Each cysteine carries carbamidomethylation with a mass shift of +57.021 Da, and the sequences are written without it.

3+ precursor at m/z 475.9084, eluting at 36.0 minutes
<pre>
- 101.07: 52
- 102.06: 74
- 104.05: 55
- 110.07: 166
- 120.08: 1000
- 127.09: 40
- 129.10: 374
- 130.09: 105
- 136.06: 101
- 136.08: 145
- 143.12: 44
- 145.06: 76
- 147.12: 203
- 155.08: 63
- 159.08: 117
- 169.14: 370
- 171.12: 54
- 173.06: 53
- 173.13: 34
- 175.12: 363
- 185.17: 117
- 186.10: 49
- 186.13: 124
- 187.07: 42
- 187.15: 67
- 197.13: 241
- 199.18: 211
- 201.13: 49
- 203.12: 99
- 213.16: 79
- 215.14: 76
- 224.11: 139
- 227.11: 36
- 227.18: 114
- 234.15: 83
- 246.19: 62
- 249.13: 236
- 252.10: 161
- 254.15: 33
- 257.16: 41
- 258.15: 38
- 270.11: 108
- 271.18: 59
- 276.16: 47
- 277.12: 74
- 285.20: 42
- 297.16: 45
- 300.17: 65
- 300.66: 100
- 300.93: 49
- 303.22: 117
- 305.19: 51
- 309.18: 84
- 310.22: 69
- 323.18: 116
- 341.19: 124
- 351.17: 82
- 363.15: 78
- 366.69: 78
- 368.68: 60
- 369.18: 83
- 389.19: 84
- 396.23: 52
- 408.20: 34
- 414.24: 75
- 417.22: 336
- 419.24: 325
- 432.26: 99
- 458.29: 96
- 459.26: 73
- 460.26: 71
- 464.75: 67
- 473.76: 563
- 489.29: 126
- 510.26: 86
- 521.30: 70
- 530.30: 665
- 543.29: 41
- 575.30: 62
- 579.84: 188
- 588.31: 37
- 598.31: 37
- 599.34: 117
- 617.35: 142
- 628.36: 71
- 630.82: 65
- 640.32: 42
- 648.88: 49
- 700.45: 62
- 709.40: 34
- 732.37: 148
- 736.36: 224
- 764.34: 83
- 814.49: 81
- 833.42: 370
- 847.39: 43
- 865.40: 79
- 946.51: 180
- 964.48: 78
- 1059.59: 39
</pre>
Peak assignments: 120.08 = imm. F, 129.10 = y1-H2O, 249.13 = a2, 736.36 = y6, 147.12 = y1, 130.09 = y1-NH3, 510.26 = y4, 865.40 = y7, 964.48 = y8, 277.12 = b2, 102.06 = imm. E, 630.82 = y11-H2O 2+, 575.30 = y10 2+, 368.68 = y6 2+, 276.16 = y2, 847.39 = y7-H2O, 258.15 = y2-H2O
Candidate: FEGKVEPESFEK
ID confidence: 0.99
Modified residues: none; Elemental formula: C65H96N14O22; Calculated mass: 1424.6824 Da; Error: +14.7 ppm; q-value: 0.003; Order not shown by the fragments: F1-E2, G3-K4, P7-E8, S9-F10
Likely also present: DGPVILTDQGEKR/3 at m/z 476.60, with 173.06 = b2, 175.12 = y1, 270.11 = b3, 303.22 = y2, 369.18 = b4, 432.26 = y3, 489.29 = y4, 617.35 = y5, 732.37 = y6, 833.42 = y7, 946.51 = y8, 1059.59 = y9

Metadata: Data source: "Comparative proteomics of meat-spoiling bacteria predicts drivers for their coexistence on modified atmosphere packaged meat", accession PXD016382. The sample: material: bacterial cells; medium: meat simulation medium; time: exponential growth phase. Digestion protease: trypsin. Mass spectrometer Q Exactive HF-X, fragmentation HCD.